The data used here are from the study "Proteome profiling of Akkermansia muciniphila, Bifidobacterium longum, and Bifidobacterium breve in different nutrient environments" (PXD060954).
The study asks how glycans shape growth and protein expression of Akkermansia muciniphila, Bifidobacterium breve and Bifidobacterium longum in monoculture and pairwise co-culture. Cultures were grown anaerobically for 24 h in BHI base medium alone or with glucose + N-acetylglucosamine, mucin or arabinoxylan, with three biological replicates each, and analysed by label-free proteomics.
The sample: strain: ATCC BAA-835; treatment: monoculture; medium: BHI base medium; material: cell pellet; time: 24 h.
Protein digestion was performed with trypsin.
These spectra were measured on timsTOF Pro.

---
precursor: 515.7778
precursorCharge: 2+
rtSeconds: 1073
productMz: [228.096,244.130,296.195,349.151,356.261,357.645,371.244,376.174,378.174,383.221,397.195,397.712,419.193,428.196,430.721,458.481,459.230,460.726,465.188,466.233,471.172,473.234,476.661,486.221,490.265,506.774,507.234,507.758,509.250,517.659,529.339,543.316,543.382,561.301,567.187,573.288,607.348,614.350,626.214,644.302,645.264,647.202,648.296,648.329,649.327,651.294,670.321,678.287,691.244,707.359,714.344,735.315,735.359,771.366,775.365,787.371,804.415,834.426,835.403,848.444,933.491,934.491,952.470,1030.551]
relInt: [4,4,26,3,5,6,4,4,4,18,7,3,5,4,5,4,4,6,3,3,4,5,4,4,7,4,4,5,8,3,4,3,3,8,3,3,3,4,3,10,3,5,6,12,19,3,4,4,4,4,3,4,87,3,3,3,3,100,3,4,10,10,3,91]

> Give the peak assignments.
561.301 y5, 648.329 y6, 735.359 y7, 834.426 y8, 933.491 y9, 296.195 b3, 473.234 y4-17, 506.774 precursor-18(2+), 1030.551 precursor, 934.491 y9 13C

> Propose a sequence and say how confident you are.
PVVSSAVESR
Conf.: very strong

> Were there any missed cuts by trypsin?
Missed sites: 0.

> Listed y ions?
y5, y6, y7, y8 and y9.

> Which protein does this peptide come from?
Tetratricopeptide repeat protein (Amuc_0543, B2UP11), residues 258 to 267.

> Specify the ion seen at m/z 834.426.
m/z 834.426 is y8: the last 8 residues (VSSAVESR), charge 1+.